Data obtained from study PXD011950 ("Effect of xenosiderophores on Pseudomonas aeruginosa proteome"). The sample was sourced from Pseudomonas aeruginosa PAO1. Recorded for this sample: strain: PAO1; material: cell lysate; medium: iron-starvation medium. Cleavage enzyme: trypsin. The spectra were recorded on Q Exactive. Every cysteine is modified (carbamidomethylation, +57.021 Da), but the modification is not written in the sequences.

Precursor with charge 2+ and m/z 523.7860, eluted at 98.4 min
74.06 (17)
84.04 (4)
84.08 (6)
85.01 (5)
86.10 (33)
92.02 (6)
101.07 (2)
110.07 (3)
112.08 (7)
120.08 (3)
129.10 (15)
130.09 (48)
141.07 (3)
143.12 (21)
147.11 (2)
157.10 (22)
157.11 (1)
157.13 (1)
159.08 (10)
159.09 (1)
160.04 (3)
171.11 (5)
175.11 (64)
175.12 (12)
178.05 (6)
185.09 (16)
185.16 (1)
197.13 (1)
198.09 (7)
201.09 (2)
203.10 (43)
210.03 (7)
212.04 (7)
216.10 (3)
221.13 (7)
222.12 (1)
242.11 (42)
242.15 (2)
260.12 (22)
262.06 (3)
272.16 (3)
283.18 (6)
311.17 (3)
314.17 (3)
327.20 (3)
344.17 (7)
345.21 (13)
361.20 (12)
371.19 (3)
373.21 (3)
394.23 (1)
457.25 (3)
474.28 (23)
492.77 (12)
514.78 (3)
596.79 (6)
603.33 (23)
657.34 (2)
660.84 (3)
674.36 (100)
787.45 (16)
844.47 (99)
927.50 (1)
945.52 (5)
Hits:
- TTGIAELWR [firm, 99%]
PTMs: none | Chemical formula: C47H75N13O14 | Monoisotopic mass: 1045.5556 Da | Mass error: +1.7 ppm | Protein: Probable hemin degrading factor (PA4709, Q9HV89) | Organism: Pseudomonas aeruginosa | Neutral mass: 1045.557 Da
Labelled peaks: 74.06 [a1], 84.04 [E-H2O immonium], 86.10 [L/I immonium], 141.07 [int TG-H2O], 143.12 [int GI-CO], 157.11 [y1-H2O], 159.08 [int TG], 159.09 [W immonium], 171.11 [int GI], 175.11 [a2], 175.12 [y1], 185.09 [b2-H2O], 201.09 [int AE], 203.10 [b2], 242.11 [b3-H2O], 242.15 [int GIA], 260.12 [b3], 272.16 [int TGI], 314.17 [int IAE], 344.17 [y2-NH3], 345.21 [a4], 361.20 [y2], 371.19 [int GIAE], 373.21 [b4], 394.23 [y6^2], 457.25 [y3-NH3], 474.28 [y3], 514.78 [prec-H2O^2], 603.33 [y4], 657.34 [y5-NH3], 674.36 [y5], 787.45 [y6], 844.47 [y7], 927.50 [y8-H2O], 945.52 [y8]